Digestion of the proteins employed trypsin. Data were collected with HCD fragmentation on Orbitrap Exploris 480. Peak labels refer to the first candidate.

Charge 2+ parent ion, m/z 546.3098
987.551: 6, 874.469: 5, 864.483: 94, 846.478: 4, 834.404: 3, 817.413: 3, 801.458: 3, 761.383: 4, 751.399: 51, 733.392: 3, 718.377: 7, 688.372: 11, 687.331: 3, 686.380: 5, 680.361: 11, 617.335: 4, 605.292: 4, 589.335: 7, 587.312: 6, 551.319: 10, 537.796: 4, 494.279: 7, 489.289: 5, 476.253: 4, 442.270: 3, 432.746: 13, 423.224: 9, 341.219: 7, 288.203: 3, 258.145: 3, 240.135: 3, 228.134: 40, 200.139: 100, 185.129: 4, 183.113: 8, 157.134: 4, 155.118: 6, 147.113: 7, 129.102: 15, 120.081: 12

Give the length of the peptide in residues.
The peptide has 9 residues.

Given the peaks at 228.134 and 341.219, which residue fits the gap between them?
Here the gap is 113.085, a match for leucine or isoleucine (L/I) with its residue mass of 113.084.

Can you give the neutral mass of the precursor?
By the relation M = (m/z − 1.00728) × 2, M is 1090.605 Da.

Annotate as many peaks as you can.
200.139 = a2, 864.483 = y7, 751.399 = y6, 228.134 = b2, 129.102 = y1-H2O, 432.746 = y7^2+, 120.081 = immonium F, 680.361 = y5, 551.319 = y4, 423.224 = y3, 341.219 = b3, 147.113 = y1, 489.289 = y8^2+, 537.796 = parent-NH3^2+, 476.253 = int AEKF, 157.134 = int IA-CO, 846.478 = y7-H2O, 185.129 = int IA, 733.392 = y6-H2O, 258.145 = y2-H2O

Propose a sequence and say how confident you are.
1. NIIAEKFEK: high